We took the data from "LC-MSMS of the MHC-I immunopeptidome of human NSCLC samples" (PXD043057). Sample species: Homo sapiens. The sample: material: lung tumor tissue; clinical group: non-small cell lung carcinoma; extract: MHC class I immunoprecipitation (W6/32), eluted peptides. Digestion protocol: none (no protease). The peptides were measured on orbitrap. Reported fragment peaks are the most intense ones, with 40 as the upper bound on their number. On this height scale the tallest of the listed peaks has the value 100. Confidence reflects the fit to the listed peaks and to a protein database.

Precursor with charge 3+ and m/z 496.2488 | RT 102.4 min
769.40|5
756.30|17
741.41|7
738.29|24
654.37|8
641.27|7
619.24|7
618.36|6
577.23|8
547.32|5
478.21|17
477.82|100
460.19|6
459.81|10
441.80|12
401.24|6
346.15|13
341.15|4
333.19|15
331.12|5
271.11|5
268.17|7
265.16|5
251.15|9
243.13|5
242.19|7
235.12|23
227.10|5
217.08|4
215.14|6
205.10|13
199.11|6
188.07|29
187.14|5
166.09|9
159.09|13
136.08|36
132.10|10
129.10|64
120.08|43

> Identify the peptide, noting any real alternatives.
{"HPENYDLATLKW": "99%"}

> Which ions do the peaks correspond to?
136.08 is imm Y, 738.29 is b6-H2O, 235.12 is b2, 756.30 is b6, 478.21 is b4, 333.19 is y2, 205.10 is y1, 346.15 is b3-H2O, 159.09 is imm W, 641.27 is b5, 619.24 is int. PENYD, 618.36 is y5, 460.19 is b4-H2O, 547.32 is y4, 341.15 is int. PEN

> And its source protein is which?
General transcription factor II-I repeat domain-containing protein 2A (GTF2IRD2, Q86UP8), residues 156 to 167 (not unique: other genes encoding it, 2).